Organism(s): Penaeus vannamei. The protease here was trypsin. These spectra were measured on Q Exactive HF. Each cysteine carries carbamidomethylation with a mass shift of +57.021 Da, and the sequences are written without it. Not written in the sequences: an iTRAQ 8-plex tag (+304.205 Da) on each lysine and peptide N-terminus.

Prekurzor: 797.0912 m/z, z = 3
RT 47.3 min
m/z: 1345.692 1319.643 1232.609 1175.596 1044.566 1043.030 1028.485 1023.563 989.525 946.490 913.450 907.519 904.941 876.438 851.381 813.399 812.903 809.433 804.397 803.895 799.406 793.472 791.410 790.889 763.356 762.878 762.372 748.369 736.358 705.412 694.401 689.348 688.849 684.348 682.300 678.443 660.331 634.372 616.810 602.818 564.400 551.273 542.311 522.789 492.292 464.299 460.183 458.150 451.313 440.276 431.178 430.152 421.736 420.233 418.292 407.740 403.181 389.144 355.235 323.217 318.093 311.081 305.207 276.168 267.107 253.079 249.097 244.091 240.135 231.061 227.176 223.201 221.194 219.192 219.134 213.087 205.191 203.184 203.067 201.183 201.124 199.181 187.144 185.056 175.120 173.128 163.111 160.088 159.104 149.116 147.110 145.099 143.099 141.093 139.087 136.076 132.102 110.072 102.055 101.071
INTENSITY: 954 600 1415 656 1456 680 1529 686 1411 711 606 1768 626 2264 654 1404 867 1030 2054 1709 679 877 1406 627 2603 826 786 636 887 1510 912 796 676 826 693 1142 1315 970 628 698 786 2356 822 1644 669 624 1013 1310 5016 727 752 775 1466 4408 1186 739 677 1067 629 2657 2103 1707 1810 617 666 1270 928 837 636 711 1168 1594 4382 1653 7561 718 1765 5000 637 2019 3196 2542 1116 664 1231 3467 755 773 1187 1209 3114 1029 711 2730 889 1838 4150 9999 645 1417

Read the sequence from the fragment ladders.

Neutral precursor mass: 2388.252 Da, from m/z 797.0912 at charge 3+.

For the y series, read from the C-terminus and start from water plus a proton (19.018):
y1 451.313: +432.295 = K(+304.21)
y2 564.400: +113.087 = L/I
y3 678.443: +114.043 = N
y4 793.472: +115.029 = D
y5 907.519: +114.047 = N
y6 1044.566: +137.047 = H
From the final y ion to the full peptide (MH+): 1344.69 = an unresolved gap

Here is the b series, read from the N-terminus and starting from a proton (1.007):
b1 420.233: +419.226 = D with the terminal +304.21
b2 551.273: +131.040 = M
b4 763.356: +212.083 = maybe D + P; order not shown
b5 876.438: +113.082 = L/I
b6 989.525: +113.087 = L/I
b8 1232.609: +243.084 = maybe D + Q, or E + N, or G + W; order not shown
b9 1345.692: +113.083 = L/I

Together the steps give DM[212.083 Da]LL[243.084 Da]LHNDNLK, with each open stretch written as its mass. L = Leu or Ile.

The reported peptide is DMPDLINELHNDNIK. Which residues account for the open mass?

212.083 = PD (calculated 212.080)
243.084 = NE (calculated 243.086)
The whole peptide comes to 2388.257 Da, against 2388.252 measured.

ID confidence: confident, 99%
Ion assignments:
- imm(H), 110.072
- y1, 451.313
- b1, 420.233
- b4, 763.356
- b2, 551.273
- b5, 876.438
- y5, 907.519
- y6++, 522.789
- y6, 1044.566
- b8, 1232.609
- b6, 989.525
- parent-NH3+++, 791.410
- y3, 678.443
- b9, 1345.692
- y4, 793.472
- y2, 564.400
- imm(E), 102.055
- b13++, 913.450